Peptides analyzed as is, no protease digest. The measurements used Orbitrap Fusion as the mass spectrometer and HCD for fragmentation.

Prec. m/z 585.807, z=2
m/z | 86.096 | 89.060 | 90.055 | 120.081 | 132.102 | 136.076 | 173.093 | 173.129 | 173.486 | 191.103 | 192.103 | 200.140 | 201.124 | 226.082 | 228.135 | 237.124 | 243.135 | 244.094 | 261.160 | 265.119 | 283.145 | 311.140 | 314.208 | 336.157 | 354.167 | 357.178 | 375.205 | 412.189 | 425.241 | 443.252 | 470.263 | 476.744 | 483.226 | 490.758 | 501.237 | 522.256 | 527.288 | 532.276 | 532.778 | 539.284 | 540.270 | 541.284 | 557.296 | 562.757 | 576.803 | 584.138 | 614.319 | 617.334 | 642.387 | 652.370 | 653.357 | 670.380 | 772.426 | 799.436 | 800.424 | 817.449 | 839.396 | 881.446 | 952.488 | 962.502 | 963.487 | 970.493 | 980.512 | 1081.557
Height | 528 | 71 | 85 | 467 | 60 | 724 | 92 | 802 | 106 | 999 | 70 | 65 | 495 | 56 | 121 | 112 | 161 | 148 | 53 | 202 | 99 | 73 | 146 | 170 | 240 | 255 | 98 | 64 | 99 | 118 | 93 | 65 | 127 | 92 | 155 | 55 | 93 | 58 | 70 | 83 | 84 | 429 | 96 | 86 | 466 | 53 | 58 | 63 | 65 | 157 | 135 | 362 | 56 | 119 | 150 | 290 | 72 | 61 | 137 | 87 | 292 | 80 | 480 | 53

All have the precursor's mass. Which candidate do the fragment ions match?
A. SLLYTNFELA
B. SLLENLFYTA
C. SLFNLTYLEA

B. Tally of matched b and y ions: 5 for A, 14 for B and 4 for C.

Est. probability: 99%
Ion assignments: y2 (191.103) | a2 (173.129) | imm(Y) (136.076) | imm(L/I) (86.096) | b2 (201.124) | b8 (980.512) | imm(F) (120.081) | prec-H2O²⁺ (576.803) | b6 (670.380) | b8-NH3 (963.487) | b7 (817.449) | int LEN (357.178) | y3 (354.167) | int YT (265.119) | y3-H2O (336.157) | int LE (243.135) | b6-H2O (652.370) | y4 (501.237) | b7-NH3 (800.424) | int EN (244.094) | b3 (314.208) | y8-H2O (952.488) | b6-NH3 (653.357) | y4-H2O (483.226) | int NL (228.135) | b7-H2O (799.436) | b4 (443.252) | int YT-CO (237.124) | int FY-CO (283.145) | b4-H2O (425.241) | int NLF (375.205) | b5 (557.296) | int LLEN (470.263) | y2-H2O (173.093) | b8-H2O (962.502) | y1 (90.055) | b5-NH3 (540.270) | b5-H2O (539.284) | y8 (970.493) | int FY (311.140) | y7-H2O (839.396) | int NL-CO (200.140) | a6 (642.387) | int FYT (412.189) | y5 (614.319) | int EN-H2O (226.082) | b9 (1081.557) | int LF (261.160)